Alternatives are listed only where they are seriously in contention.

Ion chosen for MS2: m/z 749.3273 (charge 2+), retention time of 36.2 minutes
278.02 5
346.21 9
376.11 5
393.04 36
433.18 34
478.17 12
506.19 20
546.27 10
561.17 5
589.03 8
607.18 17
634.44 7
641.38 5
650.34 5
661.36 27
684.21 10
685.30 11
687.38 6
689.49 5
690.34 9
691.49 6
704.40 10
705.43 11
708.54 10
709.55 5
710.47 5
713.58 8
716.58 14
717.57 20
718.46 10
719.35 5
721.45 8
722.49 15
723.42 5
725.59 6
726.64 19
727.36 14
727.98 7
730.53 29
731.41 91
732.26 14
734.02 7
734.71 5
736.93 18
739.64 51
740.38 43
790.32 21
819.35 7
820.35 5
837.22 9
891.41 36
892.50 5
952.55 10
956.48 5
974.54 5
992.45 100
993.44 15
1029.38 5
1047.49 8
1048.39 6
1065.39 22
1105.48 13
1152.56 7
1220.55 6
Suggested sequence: M[+31.9898]NDITTEDISGNR
Confidence: 85%
Alternative assignments: none
Modified residues: dioxidation on M1
Precursor mass error: -0.8 ppm
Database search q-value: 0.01
Protein's organism: Clostridioides difficile
Observed mass: 1496.640 Da
Fragment assignments:
278.02 5 b2
346.21 9 y3
376.11 5 b3-NH3
393.04 36 b3
433.18 34 y4
478.17 12 a4
506.19 20 b4
546.27 10 y5
561.17 5 ?
589.03 8 ?
607.18 17 b5
634.44 7 ?
641.38 5 ?
650.34 5 ?
661.36 27 y6
684.21 10 ?
685.30 11 ?
687.38 6 ?
689.49 5 ?
690.34 9 ?
691.49 6 ?
704.40 10 ?
705.43 11 ?
708.54 10 ?
709.55 5 ?
710.47 5 ?
713.58 8 ?
716.58 14 ?
717.57 20 ?
718.46 10 ?
719.35 5 ?
721.45 8 ?
722.49 15 ?
723.42 5 ?
725.59 6 ?
726.64 19 ?
727.36 14 ?
727.98 7 ?
730.53 29 ?
731.41 91 ?
732.26 14 ?
734.02 7 ?
734.71 5 ?
736.93 18 ?
739.64 51 ?
740.38 43 p-H2O++
790.32 21 y7
819.35 7 b7-H2O
820.35 5 ?
837.22 9 b7
891.41 36 y8
892.50 5 y8 13C
952.55 10 ?
956.48 5 ?
974.54 5 y9-H2O
992.45 100 y9
993.44 15 y9 13C
1029.38 5 ?
1047.49 8 b9-H2O
1048.39 6 ?
1065.39 22 b9
1105.48 13 y10
1152.56 7 b10
1220.55 6 y11

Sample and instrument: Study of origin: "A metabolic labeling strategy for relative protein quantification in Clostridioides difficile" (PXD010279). Organism(s): Clostridioides difficile 630. Sample details: strain: 630Δerm; material: cells; extract: cytosolic protein fraction; medium: brain heart infusion (BHI) complex medium; time: early stationary phase; internal standard: 15N-labelled cells grown on 15N-CDCM. Peptides were generated by digestion with trypsin. For these measurements the instrument was LTQ Orbitrap Velos and fragmentation was done by CID. MS2 resolution: low (0.5 m/z tolerance).